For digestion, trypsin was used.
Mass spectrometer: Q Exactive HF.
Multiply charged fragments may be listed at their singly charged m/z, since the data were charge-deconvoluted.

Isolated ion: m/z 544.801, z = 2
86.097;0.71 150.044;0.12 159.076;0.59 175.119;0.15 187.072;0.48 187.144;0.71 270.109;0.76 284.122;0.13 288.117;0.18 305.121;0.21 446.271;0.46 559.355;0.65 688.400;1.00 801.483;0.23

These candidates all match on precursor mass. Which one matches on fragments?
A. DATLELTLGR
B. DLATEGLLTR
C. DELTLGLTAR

A

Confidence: very high
Fragment annotation:
86.10 imm L/I
159.08 a(2)
175.12 y(1)
187.07 b(2)
270.11 b(3)-H2O
288.12 b(3)
446.27 y(4)
559.36 y(5)
688.40 y(6)
801.48 y(7)